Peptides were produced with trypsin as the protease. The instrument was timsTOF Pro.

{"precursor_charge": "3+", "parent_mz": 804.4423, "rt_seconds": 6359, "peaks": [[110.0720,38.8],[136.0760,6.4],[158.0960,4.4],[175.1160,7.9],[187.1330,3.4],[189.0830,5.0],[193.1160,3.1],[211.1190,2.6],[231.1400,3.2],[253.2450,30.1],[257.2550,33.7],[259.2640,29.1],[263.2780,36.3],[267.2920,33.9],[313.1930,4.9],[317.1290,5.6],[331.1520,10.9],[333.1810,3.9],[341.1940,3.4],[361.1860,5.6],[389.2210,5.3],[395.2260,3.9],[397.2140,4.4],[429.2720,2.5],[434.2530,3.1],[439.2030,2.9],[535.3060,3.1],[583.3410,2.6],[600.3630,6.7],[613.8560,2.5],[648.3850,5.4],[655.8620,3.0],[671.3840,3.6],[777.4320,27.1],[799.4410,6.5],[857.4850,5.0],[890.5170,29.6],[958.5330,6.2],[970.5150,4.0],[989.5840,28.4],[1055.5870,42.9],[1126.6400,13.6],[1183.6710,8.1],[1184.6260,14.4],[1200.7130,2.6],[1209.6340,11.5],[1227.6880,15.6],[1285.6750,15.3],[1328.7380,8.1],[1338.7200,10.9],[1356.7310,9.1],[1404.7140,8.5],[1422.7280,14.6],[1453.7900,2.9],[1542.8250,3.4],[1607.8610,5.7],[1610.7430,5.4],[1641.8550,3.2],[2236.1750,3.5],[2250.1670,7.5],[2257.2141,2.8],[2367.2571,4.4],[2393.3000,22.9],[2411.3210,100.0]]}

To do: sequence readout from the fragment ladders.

At charge 3+, a precursor m/z of 804.4423 gives a neutral mass of 2410.305 Da.

y series, read from the C-terminus, starting from water plus a proton (19.018):
y1 175.1160: +156.0982 = R
y(n) 671.3840: +496.2680 = a stretch that the mass alone does not identify
y(n) 857.4850: +186.1010 = a gap that could be S + V
y(n) 958.5330: +101.0480 = T
y(n) 1055.5870: +97.0540 = P
y(n) 1184.6260: +129.0390 = E
y(n) 1285.6750: +101.0490 = T
y(n) 1422.7280: +137.0530 = H
Gap between the last y ion and the whole peptide (MH+): 988.58 = a stretch that the mass alone does not identify

For the b series, read from the N-terminus and start from a proton (1.007):
b1 434.2530: +433.2457 = E with the terminal +304.21
b2 535.3060: +101.0530 = T
b3 648.3850: +113.0790 = L/I
b4 777.4320: +129.0470 = E
b5 890.5170: +113.0850 = L/I
b6 989.5840: +99.0670 = V
b7 1126.6400: +137.0560 = H
b8 1227.6880: +101.0480 = T
b9 1356.7310: +129.0430 = E
b10 1453.7900: +97.0590 = P
b12 1641.8550: +188.0650 = a gap that could be G + M, or S + T

From b 1641.8550, y 857.4850 and the neutral mass: 87.02 = S
From b 1641.8550, y 671.3840 and the neutral mass: 99.08 = V

Sequence with mass gaps: [TMTpro]-ETLELVHTEPTSV[gap 496.2680]R. Each L may be isoleucine.

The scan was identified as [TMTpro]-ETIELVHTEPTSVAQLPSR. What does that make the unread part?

AQLPS accounts for the 496.2680 gap (calc. 496.265).
Peptide mass: 2410.303 Da (calculated).

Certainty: 99%
Labelled peaks:
m/z 110.0720: H immonium
m/z 175.1160: y1
m/z 341.1940: y3-H2O
m/z 434.2530: b1
m/z 535.3060: b2
m/z 648.3850: b3
m/z 671.3840: y6
m/z 777.4320: b4
m/z 857.4850: y8
m/z 890.5170: b5
m/z 958.5330: y9
m/z 970.5150: b15++
m/z 989.5840: b6
m/z 1055.5870: y10
m/z 1126.6400: b7
m/z 1184.6260: y11
m/z 1227.6880: b8
m/z 1285.6750: y12
m/z 1328.7380: a9
m/z 1338.7200: b9-H2O
m/z 1356.7310: b9
m/z 1404.7140: y13-H2O
m/z 1422.7280: y13
m/z 1453.7900: b10
m/z 1641.8550: b12
m/z 2411.3210: p